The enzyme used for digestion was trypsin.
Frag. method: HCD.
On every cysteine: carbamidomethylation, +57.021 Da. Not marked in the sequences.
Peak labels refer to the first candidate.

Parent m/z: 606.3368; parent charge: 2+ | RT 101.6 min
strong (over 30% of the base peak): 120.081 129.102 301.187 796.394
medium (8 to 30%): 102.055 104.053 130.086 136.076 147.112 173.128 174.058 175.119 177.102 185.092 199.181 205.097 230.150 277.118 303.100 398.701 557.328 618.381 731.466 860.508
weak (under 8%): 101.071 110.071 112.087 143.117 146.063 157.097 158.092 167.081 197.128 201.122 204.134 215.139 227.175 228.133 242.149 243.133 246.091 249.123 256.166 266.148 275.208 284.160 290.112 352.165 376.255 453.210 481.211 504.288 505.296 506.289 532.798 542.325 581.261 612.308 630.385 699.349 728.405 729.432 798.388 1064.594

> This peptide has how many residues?
Peptide length = 10 residues.

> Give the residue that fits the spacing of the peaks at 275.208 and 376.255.
Here the gap is 101.047, a match for threonine (T) with its residue mass of 101.048.

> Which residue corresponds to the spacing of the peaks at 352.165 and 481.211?
The peaks are 129.046 apart, matching glutamate (E) with residue mass 129.043.

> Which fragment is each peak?
imm(F) 120.081; y1-H2O 129.102; imm(E) 102.055; y1 147.112; b2 205.097; y6 731.466; y5 618.381; a2 177.102; y7 860.508; y1-NH3 130.086; y3 376.255; y9 1064.594; y4 505.296; a4 453.210; y8²⁺ 504.288; b4 481.211; b3 352.165; y2 275.208; y9²⁺ 532.798

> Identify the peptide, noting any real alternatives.
FGFEIIETKK
How sure: 99%